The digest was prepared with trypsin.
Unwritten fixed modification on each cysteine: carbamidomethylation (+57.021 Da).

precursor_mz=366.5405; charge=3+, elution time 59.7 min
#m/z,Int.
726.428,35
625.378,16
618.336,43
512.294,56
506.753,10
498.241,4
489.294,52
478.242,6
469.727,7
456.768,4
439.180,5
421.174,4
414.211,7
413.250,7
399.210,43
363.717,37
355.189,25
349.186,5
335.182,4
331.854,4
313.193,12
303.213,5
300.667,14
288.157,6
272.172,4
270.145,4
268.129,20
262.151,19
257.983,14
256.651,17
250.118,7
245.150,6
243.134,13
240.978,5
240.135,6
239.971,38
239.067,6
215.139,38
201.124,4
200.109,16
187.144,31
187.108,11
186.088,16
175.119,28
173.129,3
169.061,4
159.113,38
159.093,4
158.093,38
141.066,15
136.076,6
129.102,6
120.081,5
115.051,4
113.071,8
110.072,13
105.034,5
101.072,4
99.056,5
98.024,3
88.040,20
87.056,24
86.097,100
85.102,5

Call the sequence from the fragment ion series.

Neutral mass 1096.600 Da (precursor m/z 366.5405, 3+).

y fragments, read from the C-terminus, starting with one water and one proton (19.018):
y1 175.119: +156.101 = R
y2 262.151: +87.032 = S
y3 399.210: +137.059 = H
y4 512.294: +113.084 = L/I
y5 625.378: +113.084 = L/I
y6 726.428: +101.050 = T
From the end of the y ladder to the whole peptide (MH+): 371.18 = a gap, left open

Putting the steps together: [371.18]TLLHSR. This is not a full sequence. L = Leu or Ile.

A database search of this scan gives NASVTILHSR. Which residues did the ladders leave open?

371.18 Da is NASV, whose residues add up to 371.180.
The whole peptide comes to 1096.599 Da, against 1096.600 measured.

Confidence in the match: near certain, 99%
Ions assigned: {"86.097": "L/I immonium", "512.294": "y4", "399.210": "y3", "158.093": "a2", "215.139": "int(TI)", "159.113": "int(SV-CO)", "363.717": "y6(2+)", "726.428": "y6", "187.144": "int(TI-CO)", "175.119": "y1", "87.056": "a1", "262.151": "y2", "256.651": "y4(2+)", "625.378": "y5", "186.088": "b2", "200.109": "y3(2+)", "110.072": "H immonium", "313.193": "y5(2+)", "187.108": "int(SV)", "413.250": "y7(2+)", "288.157": "int(SVT)", "169.061": "b2-NH3", "270.145": "int(SVT-H2O)", "456.768": "y8(2+)", "201.124": "int(VT)", "173.129": "int(VT-CO)"}